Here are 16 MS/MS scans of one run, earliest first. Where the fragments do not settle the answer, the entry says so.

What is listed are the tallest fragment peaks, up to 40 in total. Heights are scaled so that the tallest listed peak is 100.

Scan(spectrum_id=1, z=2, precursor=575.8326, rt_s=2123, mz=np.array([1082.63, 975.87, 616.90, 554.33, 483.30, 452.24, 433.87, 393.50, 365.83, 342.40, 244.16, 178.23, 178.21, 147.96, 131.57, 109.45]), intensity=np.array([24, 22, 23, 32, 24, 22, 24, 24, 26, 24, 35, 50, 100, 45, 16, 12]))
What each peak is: 244.16 [y2 +PK], 554.33 [y6]
Peptide call: SPAVK[GG]PAAAPK [60%]

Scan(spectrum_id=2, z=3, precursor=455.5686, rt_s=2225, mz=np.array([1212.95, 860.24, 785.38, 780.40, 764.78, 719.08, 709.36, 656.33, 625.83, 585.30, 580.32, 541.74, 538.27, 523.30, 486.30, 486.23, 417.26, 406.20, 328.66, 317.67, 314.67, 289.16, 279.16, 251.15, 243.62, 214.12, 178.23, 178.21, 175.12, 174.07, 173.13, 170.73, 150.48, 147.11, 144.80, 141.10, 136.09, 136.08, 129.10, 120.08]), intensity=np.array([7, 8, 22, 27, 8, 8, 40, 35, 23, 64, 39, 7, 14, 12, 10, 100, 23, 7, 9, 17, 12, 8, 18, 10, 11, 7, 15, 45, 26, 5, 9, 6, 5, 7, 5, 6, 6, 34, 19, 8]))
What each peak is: 175.12 [y1 +R], 417.26 [y2 +K[GG]], 580.32 [y3 +Y], 709.36 [y4 +E], 780.40 [y5 +A], 486.23 [b4], 243.62 [b4(2+)], 585.30 [b5 +V], 656.33 [b6 +A], 785.38 [b7 +E], 120.08 [b2-NH3(2+)], 136.08 [Y immonium]
Peptide call: VRDDVAEYK[GG]R [99%]

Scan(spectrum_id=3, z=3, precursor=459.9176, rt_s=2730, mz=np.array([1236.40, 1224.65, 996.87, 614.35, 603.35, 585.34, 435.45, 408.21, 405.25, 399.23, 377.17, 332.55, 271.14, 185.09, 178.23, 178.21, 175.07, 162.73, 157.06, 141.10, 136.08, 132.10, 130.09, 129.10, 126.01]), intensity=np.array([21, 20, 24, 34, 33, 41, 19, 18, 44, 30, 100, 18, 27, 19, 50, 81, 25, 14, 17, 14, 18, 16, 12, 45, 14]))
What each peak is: 377.17 [y4], 405.25 [b3 +KLY], 603.35 [b5 +PT], 175.07 [y2-H2O], 585.34 [b5-H2O], 399.23 [internal VGK[GG]], 136.08 [Y immonium]
Peptide call: KLYPTVGK[GG]PSSS [90%]

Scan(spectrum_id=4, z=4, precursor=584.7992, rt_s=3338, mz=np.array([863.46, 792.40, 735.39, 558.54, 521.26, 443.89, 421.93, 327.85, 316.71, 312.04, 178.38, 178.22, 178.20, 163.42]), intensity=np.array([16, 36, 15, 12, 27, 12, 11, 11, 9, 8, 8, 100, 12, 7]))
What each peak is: 521.26 [y5], 735.39 [y7 +TL], 792.40 [y8 +G], 863.46 [y9 +A]
Peptide call: QK[GG]DTEPTNFKVAAGTLDASTK [30%] or QKDTEPTNFK[GG]VAAGTLDASTK [30%]
Localization is not certain.

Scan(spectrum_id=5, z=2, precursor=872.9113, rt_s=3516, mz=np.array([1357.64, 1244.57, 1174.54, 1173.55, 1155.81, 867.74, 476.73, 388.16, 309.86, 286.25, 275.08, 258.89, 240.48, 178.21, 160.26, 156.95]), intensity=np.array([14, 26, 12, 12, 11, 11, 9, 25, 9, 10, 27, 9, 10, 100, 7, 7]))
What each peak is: 1173.55 [y8], 1244.57 [y9 +A], 1357.64 [y10 +L], 275.08 [b2 +C[Carbamidomethyl]N], 388.16 [b3 +L], 1174.54 [y8 13C]
Peptide call: C[Carbamidomethyl]NLLAEK[GG]QYGFC[Carbamidomethyl]K [70%] or C[Carbamidomethyl]NLLAEKQYGFC[Carbamidomethyl]K[GG] [15%]
Localization is not certain.

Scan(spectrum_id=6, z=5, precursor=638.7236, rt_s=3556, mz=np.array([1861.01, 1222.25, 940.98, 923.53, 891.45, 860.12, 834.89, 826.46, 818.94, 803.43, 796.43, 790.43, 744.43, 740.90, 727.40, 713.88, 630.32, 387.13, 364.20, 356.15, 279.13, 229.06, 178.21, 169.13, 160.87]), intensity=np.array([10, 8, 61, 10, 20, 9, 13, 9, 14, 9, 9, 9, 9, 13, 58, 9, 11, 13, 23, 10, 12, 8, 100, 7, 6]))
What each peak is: 727.40 [y6], 364.20 [y6(2+)], 826.46 [y7 +V], 923.53 [y8 +P], 834.89 [b14(2+)], 891.45 [b15(2+) +I], 940.98 [b16(2+) +V], 356.15 [internal PEE], 387.13 [internal PC[Carbamidomethyl]E]
Peptide call: RAK[GG]DTSSEEVNLSHIVPC[Carbamidomethyl]EPVPEEKPK [60%]

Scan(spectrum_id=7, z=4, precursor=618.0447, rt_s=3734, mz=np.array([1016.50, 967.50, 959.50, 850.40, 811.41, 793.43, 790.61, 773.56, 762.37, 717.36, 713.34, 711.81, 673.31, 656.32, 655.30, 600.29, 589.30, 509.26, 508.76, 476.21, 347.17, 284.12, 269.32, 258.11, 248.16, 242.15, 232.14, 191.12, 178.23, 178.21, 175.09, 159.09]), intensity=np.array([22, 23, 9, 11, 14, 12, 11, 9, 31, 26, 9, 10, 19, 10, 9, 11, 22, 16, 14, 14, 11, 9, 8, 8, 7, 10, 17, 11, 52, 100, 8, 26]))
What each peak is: 811.41 [y5], 967.50 [y7 +GV], 656.32 [y10(2+) +AC[Carbamidomethyl]L], 762.37 [y12(2+) +PD], 673.31 [b6], 655.30 [b6-H2O], 284.12 [internal PDA], 159.09 [W immonium]
Peptide call: KQEAESWSPDAC[Carbamidomethyl]LGVK[GG]QMYK [80%] or KQEAESWSPDAC[Carbamidomethyl]LGVKQMYK[GG] [10%]
Localization is not certain.

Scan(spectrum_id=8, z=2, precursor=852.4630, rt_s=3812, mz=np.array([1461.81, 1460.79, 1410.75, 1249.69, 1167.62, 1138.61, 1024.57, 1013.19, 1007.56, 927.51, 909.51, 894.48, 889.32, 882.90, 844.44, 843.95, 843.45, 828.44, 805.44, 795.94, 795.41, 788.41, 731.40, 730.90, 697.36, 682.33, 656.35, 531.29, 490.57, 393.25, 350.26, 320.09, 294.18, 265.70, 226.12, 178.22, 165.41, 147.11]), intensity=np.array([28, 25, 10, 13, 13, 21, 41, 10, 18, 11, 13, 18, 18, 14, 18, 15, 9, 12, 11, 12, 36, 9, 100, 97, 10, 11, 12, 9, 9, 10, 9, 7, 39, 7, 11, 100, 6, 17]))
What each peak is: 147.11 [y1 +K], 294.18 [y2 +F], 393.25 [y3 +V], 682.33 [y5 +C[Carbamidomethyl]E], 795.41 [y6 +L], 894.48 [y7 +V], 1007.56 [y8 +L], 1249.69 [y9 +K[GG]], 1460.79 [y11 +PN], 730.90 [y11(2+)], 788.41 [y12(2+) +D], 697.36 [b5], 909.51 [b7 +LV], 656.35 [b10(2+) +LC[Carbamidomethyl]E], 1410.75 [b11 +V], 226.12 [b2-H2O], 843.45 [prec-H2O(2+)], 843.95 [prec-NH3(2+)], 731.40 [y11(2+) 13C]
Peptide call: KDPNK[GG]LVLC[Carbamidomethyl]EVFK [99%]

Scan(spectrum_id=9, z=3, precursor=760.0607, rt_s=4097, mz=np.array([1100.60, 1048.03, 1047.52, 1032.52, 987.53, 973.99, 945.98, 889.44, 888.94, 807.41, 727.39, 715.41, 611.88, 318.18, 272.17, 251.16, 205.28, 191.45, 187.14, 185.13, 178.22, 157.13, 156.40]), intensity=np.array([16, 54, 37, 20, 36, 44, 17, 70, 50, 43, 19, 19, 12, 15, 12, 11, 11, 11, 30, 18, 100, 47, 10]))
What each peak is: 715.41 [y6], 987.53 [y9 +ASN], 1100.60 [y10 +I], 807.41 [y15(2+)], 888.94 [y16(2+) +Y], 973.99 [y18(2+) +GL], 1047.52 [y19(2+) +F], 185.13 [b2 +AL], 157.13 [a2], 318.18 [internal LFG], 889.44 [y16(2+) 13C], 1048.03 [y19(2+) 13C]
Peptide call: ALFGLYMSASHIASNPK[GG]ASAK [80%] or ALFGLYMSASHIASNPKASAK[GG] [10%]
Localization is not certain.

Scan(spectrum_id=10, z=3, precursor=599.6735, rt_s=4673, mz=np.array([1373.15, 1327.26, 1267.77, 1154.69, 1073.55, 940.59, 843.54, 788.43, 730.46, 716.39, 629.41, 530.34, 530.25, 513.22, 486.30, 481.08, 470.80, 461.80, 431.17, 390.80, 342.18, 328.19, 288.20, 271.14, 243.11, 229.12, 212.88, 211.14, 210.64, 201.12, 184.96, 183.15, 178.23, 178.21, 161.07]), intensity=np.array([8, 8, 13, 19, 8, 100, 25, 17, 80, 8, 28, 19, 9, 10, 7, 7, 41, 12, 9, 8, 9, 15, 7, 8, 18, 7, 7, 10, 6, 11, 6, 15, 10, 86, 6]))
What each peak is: 288.20 [y2 +IR], 530.34 [y3 +K[GG]], 629.41 [y4 +V], 730.46 [y5 +T], 843.54 [y6 +L], 940.59 [y7 +P], 470.80 [y7(2+)], 1154.69 [y9 +DV], 1267.77 [y10 +L], 431.17 [b4], 461.80 [y7-H2O(2+)], 513.22 [b5-NH3], 161.07 [a2], 183.15 [internal PL-CO], 201.12 [internal TV], 211.14 [internal PL], 229.12 [internal LD], 243.11 [internal NQ], 328.19 [internal VLD], 342.18 [internal NQV]
Peptide call: GMNQVLDVPLTVK[GG]IR [99%]

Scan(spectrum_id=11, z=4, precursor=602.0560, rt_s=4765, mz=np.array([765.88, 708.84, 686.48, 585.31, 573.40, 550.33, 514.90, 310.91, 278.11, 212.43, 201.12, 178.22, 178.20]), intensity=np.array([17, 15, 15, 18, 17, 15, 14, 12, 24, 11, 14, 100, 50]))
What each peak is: 550.33 [y5], 585.31 [y9(2+)], 278.11 [b2 +YN]
Peptide call: YNILGTNTIMDK[GG]M[Oxidation]MVAGFKK [30%] or YNILGTNTIMDK[GG]MM[Oxidation]VAGFKK [25%]
Localization is not certain.

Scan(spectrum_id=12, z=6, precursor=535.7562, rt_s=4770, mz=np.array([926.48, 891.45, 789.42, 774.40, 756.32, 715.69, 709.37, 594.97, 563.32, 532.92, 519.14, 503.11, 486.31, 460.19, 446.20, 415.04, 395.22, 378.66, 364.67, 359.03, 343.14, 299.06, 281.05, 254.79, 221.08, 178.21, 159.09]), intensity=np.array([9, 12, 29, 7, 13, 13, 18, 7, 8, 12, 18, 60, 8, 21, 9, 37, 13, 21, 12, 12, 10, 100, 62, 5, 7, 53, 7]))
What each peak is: 563.32 [y4], 789.42 [y6 +PE], 395.22 [y6(2+)], 926.48 [y7 +H], 774.40 [y12(2+)], 891.45 [y14(2+) +PH], 343.14 [b6(2+)], 756.32 [b7 +A], 378.66 [b7(2+)], 460.19 [b8(2+) +Y], 532.92 [prec-NH3(6+)]
Peptide call: HHHTDGAYFGTGFPHMLFMVHPEYRPK [90%]

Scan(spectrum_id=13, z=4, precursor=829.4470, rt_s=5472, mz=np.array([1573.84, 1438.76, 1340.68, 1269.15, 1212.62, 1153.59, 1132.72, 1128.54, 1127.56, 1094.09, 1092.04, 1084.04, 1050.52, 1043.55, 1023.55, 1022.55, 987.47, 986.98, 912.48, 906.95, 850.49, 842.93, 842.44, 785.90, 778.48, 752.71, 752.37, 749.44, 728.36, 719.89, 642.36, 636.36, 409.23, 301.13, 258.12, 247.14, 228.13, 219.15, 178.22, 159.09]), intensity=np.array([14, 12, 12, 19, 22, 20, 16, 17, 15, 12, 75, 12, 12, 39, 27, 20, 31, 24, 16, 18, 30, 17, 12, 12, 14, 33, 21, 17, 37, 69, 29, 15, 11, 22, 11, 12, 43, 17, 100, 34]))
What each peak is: 642.36 [y6], 1438.76 [y13], 719.89 [y13(2+)], 842.44 [y15(2+) +NM], 906.95 [y16(2+) +E], 986.98 [y17(2+) +C[Carbamidomethyl]], 1092.04 [y19(2+) +PL], 728.36 [y19(3+)], 1127.56 [y20(2+) +A], 1212.62 [y22(2+) +GL], 1269.15 [y23(2+) +I], 228.13 [b2 +LN], 778.48 [b7], 1132.72 [b11]
Peptide call: LNLPINIIGLAPLC[Carbamidomethyl]ENMPSGK[GG]ANKPGDVVR [55%] or LNLPINIIGLAPLC[Carbamidomethyl]ENMPSGKANK[GG]PGDVVR [35%]
Localization is not certain.

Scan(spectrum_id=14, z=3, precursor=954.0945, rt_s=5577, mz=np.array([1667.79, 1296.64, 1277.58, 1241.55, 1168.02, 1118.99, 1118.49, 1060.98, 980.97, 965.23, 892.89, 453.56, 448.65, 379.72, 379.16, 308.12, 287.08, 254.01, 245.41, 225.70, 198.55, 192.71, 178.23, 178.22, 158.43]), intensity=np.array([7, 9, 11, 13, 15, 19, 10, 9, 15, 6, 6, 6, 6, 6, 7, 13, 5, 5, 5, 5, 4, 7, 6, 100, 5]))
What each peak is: 1296.64 [y11], 980.97 [y16(2+)], 1060.98 [y17(2+) +C[Carbamidomethyl]], 1118.49 [y18(2+) +D], 1168.02 [y19(2+) +V], 1241.55 [y20(2+) +F], 308.12 [b3 +SGY], 379.16 [b4 +A], 1118.99 [y18(2+) 13C]
Peptide call: SGYAFVDC[Carbamidomethyl]PDEHWAMK[GG]AIETFSGK [75%] or SGYAFVDC[Carbamidomethyl]PDEHWAMKAIETFSGK[GG] [10%]
Localization is not certain.

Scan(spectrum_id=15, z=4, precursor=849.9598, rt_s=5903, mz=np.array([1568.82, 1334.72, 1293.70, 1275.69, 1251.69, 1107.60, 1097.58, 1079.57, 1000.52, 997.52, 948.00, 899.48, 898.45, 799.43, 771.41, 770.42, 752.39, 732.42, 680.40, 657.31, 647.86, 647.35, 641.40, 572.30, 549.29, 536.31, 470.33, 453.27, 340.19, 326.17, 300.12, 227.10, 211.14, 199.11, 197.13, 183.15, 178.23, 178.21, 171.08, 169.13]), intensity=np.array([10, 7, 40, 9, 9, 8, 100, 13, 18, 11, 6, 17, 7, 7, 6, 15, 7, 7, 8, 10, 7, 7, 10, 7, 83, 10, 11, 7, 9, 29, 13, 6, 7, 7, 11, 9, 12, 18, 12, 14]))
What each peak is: 470.33 [y4], 641.40 [y6 +GN], 899.48 [y8 +EE], 1000.52 [y9 +T], 1097.58 [y10 +P], 549.29 [y10(2+)], 1293.70 [y12 +PV], 647.35 [y12(2+)], 657.31 [b6], 898.45 [b8 +IQ], 997.52 [b9 +V], 1568.82 [b13], 1275.69 [y12-H2O], 171.08 [b2-H2O], 300.12 [b3-H2O], 752.39 [b7-H2O], 169.13 [internal PV-CO], 183.15 [internal LP-CO], 197.13 [internal PV], 199.11 [internal PT], 211.14 [internal LP], 227.10 [internal EP], 326.17 [internal PLD], 340.19 [internal PEL], 453.27 [internal PELI], 536.31 [internal PLDPL], 572.30 [internal K[GG]SEL], 680.40 [internal PELIQV]
Peptide call: STEPELIQVK[GG]SELPLDPLPVPTEEGNPLLK [90%]

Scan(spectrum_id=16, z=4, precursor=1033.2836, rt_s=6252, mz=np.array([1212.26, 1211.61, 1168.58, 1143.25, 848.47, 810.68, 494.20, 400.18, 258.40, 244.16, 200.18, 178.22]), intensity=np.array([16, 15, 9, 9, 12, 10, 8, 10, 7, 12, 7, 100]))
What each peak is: 244.16 [y2 +PK], 848.47 [y15(2+)], 400.18 [b4], 1168.58 [b20(2+)]
Peptide call: NLGDVGEK[GG]ETETEVLLLEHDVPHQPFSQAVLSFLPK [60%]

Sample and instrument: Sample source (organism): Homo sapiens. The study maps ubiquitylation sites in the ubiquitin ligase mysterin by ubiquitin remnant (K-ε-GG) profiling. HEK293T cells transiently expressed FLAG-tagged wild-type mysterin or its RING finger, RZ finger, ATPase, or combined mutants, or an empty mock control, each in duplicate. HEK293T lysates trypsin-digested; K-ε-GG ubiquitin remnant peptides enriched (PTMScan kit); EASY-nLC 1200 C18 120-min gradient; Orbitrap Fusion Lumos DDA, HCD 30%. Experimental condition: strain: HEK293T; material: cells; genotype: mysterin ATPase mutant (K2426A/K2775A) overexpression; extract: K-ε-GG ubiquitin remnant peptide enrichment. The protein sample was treated with trypsin for digestion. Recorded with HCD fragmentation (instrument: Orbitrap Fusion Lumos).